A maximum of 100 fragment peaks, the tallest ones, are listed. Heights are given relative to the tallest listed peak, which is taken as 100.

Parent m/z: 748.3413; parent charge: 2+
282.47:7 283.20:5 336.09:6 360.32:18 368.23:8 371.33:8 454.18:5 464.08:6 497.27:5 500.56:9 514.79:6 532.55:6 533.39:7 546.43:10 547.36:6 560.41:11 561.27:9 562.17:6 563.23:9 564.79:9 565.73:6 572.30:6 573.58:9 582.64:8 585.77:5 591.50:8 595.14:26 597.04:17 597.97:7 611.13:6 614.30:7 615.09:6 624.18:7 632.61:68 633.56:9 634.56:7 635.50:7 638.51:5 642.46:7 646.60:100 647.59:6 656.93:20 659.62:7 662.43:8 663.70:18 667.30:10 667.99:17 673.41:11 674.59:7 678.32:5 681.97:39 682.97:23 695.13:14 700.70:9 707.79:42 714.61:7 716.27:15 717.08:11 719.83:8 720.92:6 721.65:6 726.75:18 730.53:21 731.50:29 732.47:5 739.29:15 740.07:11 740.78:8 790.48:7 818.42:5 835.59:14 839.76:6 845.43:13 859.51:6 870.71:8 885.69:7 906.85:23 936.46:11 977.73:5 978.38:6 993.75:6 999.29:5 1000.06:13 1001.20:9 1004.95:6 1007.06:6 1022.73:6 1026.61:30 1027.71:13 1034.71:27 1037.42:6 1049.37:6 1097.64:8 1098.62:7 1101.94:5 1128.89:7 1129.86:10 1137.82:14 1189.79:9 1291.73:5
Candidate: VAVEAPM(ox)REEYAD
Confidence: secure
PTMs: oxidation on M7 | Backbone bonds with an ion: 6 of 12 | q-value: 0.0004 | Protein match: Reticulon-4 (RTN4, Q9NQC3) | Protein positions: 374-386 | Order not fixed by the main ion series: V1-E4, P6-E9
Labelled peaks:
- y3, 368.23
- a4, 371.33
- y4, 497.27
- b11^2+, 646.60
- b12^2+, 681.97
- p-H2O^2+, 739.29
- y8, 1026.61
- y8 isotope, 1027.71
- y9, 1097.64
- y9 isotope, 1098.62
- b11, 1291.73

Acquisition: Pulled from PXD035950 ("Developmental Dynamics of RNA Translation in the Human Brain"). The biological material was derived from Homo sapiens. Recorded for this sample: material: neurons. The protein sample was treated with trypsin for digestion. Fragmentation: CID; instrument: LTQ Orbitrap Velos. Fragment masses are of low resolution, good to about 0.5 m/z.